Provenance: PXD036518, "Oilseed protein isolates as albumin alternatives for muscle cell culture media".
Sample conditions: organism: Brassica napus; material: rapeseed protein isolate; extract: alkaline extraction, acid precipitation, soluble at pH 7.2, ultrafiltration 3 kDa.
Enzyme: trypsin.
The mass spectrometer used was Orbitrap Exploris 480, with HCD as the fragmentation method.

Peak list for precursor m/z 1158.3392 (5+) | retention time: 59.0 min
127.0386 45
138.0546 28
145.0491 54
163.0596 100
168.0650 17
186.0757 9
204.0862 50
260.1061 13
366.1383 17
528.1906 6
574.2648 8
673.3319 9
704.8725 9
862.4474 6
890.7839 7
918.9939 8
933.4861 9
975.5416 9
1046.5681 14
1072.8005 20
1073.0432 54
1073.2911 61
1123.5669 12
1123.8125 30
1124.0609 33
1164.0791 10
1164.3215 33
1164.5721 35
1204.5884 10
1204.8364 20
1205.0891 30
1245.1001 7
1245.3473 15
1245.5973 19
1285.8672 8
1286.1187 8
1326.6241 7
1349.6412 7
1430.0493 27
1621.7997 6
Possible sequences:
- VC[Carbamidomethyl]KGEVFILPAGHPFAILSQDENFVAVGFGIHASN[Glycan:HexNAc2Hex8]STR, probability 90%
Modified residues: carbamidomethylation on C2 and an N-glycan of composition HexNAc2Hex8 on N35
Monoisotopic mass: 5786.6442 Da
Residues the ladder does not order: V1-C2, K3-E5, F7-I8, P10-H13, P14-A16, S19-F24, V25-R38
Annotated peaks:
ox HexNAc fragment	138.0546
ox HexNAc-2H2O	168.0650
ox HexNAc-H2O	186.0757
ox HexNAc	204.0862
b2	260.1061
ox HexHexNAc	366.1383
ox Hex2HexNAc	528.1906
b5	574.2648
b6	673.3319
b13++	704.8725
b16++	862.4474
b24+++	890.7839
b17++	918.9939
b8	933.4861
b18++	975.5416
b9	1046.5681
Y1++++	1072.8005
Y1++++ isotope	1073.0432
Y1++++ 2nd isotope	1073.2911
Y2++++	1123.5669
Y2++++ isotope	1123.8125
Y2++++ 2nd isotope	1124.0609
Y3++++	1164.0791
Y3++++ isotope	1164.3215
Y3++++ 2nd isotope	1164.5721
Y4++++	1204.5884
Y4++++ isotope	1204.8364
Y4++++ 2nd isotope	1205.0891
Y5++++	1245.1001
Y5++++ isotope	1245.3473
Y5++++ 2nd isotope	1245.5973
Y1+++	1430.0493